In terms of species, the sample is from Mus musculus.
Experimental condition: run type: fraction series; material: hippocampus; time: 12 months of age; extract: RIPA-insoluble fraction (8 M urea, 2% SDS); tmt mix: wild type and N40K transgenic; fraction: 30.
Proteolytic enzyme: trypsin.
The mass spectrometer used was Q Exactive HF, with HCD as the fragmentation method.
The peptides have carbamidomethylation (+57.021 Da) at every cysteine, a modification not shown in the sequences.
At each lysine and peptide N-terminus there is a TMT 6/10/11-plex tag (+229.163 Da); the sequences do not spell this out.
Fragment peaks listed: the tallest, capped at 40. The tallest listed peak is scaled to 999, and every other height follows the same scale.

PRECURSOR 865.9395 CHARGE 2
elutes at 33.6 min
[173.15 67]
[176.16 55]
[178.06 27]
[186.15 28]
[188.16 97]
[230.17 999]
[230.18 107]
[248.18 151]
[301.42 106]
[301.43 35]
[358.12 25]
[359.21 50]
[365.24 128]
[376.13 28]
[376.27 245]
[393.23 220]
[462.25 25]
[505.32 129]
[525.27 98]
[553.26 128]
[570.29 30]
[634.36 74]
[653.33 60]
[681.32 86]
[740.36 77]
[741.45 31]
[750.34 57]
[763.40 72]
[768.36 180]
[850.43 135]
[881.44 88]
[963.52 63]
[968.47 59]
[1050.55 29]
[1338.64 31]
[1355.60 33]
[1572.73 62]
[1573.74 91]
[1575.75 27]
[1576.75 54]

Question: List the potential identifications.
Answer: YCQSLSEEEK (0.99)

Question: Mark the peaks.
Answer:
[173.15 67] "?"
[176.16 55] "?"
[178.06 27] "?"
[186.15 28] "?"
[188.16 97] "?"
[230.17 999] "cleaved tag"
[230.18 107] "?"
[248.18 151] "?"
[301.42 106] "?"
[301.43 35] "?"
[358.12 25] "int CQS-H2O"
[359.21 50] "?"
[365.24 128] "a1"
[376.13 28] "int CQS"
[376.27 245] "y1"
[393.23 220] "b1"
[462.25 25] "?"
[505.32 129] "y2"
[525.27 98] "a2"
[553.26 128] "b2"
[570.29 30] "?"
[634.36 74] "y3"
[653.33 60] "a3"
[681.32 86] "b3"
[740.36 77] "a4"
[741.45 31] "?"
[750.34 57] "b4-H2O"
[763.40 72] "y4"
[768.36 180] "b4"
[850.43 135] "y5"
[881.44 88] "b5"
[963.52 63] "y6"
[968.47 59] "b6"
[1050.55 29] "y7"
[1338.64 31] "y9"
[1355.60 33] "b9"
[1572.73 62] "?"
[1573.74 91] "?"
[1575.75 27] "?"
[1576.75 54] "?"

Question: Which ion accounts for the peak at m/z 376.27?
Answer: Ion: y1. m/z: 376.27. Corresponds to the last residue (K), charge 1+.

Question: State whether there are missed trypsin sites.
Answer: None were missed.

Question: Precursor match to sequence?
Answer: Calculated m/z: 865.9372; error: +2.7 ppm.